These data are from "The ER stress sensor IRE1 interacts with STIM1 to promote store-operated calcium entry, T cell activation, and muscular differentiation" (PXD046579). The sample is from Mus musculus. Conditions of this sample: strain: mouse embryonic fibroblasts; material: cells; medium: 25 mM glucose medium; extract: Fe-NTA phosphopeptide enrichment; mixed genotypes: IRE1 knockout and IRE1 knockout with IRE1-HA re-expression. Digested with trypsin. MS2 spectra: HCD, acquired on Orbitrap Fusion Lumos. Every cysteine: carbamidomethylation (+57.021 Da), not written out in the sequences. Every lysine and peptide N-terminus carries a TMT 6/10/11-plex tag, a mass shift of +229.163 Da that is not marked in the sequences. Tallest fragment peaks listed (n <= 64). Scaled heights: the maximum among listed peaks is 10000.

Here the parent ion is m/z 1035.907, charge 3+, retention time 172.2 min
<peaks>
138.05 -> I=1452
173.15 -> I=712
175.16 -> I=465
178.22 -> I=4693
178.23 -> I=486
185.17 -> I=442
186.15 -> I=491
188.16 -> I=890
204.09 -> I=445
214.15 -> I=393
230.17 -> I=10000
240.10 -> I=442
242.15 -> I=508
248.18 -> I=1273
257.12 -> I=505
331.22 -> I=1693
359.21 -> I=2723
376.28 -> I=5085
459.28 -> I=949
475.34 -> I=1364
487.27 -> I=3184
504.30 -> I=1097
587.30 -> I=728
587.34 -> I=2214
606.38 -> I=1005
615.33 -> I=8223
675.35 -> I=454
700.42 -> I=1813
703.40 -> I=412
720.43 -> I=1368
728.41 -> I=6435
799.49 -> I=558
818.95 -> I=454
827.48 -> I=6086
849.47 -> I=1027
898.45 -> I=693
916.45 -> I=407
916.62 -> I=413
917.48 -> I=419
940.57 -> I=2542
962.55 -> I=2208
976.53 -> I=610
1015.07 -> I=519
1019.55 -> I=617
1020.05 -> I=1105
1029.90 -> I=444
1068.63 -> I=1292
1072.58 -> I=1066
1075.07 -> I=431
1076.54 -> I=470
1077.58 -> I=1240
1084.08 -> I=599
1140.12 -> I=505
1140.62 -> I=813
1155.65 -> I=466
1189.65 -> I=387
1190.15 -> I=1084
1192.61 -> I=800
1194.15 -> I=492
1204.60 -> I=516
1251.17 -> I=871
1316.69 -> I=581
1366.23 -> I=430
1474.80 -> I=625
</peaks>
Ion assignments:
214.15	int QI-CO
230.17	intact tag
242.15	int QI
257.12	int QQ
331.22	a1
359.21	b1
376.28	y1
459.28	a2
475.34	y2
487.27	b2
587.34	a3
606.38	y3
615.33	b3
675.35	int SKDD
700.42	a4
703.40	y4-NH3
720.43	y4
728.41	b4
799.49	a5
818.95	y10++
827.48	b5
849.47	y5
940.57	b6
962.55	y6
1015.07	b15++
1019.55	y15++
1020.05	y15++ isotope
1029.90	precursor-H2O+++
1068.63	b7
1072.58	b16++
1075.07	y16-NH3++
1077.58	y7
1140.12	y17++
1140.62	y17++ isotope
1155.65	b8
1189.65	y18++
1192.61	y8
Potential peptides:
1) EQQIVIQSSGGLSKDDIENMVK 99%
Formula: C125[13C]12H232N31[15N]3O44S; Bond coverage: 17 of 21; Protein: Stress-70 protein, mitochondrial (Hspa9, P38647); Location: 542-563; Protein's organism: Mus musculus; Neutral mass: 3104.699 Da; Order taken from the database: S9-L12, S13-K14